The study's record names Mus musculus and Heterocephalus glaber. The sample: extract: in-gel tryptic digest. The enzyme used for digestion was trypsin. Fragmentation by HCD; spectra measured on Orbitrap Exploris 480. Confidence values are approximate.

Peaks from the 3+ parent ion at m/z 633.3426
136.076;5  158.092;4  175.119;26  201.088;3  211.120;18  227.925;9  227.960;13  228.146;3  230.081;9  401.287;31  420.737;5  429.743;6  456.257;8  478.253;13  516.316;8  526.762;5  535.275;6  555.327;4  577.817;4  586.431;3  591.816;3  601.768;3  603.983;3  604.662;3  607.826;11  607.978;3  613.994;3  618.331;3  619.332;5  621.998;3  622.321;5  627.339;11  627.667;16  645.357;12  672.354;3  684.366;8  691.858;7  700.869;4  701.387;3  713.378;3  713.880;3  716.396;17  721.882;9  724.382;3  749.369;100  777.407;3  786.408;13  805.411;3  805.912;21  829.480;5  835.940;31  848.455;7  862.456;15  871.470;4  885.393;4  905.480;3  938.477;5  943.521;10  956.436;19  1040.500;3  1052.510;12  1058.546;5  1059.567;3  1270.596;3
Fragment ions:
ion	m/z
y1-NH3+	158.092
y1+	175.119
int. AE	201.088
b2-NH3+	211.120
b2+	228.146
y3+	401.287
b7++	420.737
b4+	456.257
b8++	478.253
y4+	516.316
b9-NH3++	526.762
b9++	535.275
b5+	555.327
b10++	591.816
y10++	607.826
b11-H2O++	618.331
b11++	627.339
p-NH3+++	627.667
y5+	645.357
y11++	672.354
b6+	684.366
b12++	691.858
y12-NH3++	713.378
y12-NH3++ iso1	713.880
y6+	716.396
y12++	721.882
b13++	749.369
y13-H2O++	777.407
y13++	786.408
b14++	805.912
y7+	829.480
y14++	835.940
b15++	862.456
y15-NH3++	905.480
b8-NH3+	938.477
y8+	943.521
b9-NH3+	1052.510
y9+	1058.546
Ranking:
- ARVEVERDNLAEDILR - 99%
Modified residues: none
Calculated mass: 1897.0017 Da
Precursor mass error: +2.2 ppm
Share of listed intensity explained: 78%
Protein match: Vimentin (Vim, E3VX82)
Position in protein: 169-184
Observed mass: 1897.006 Da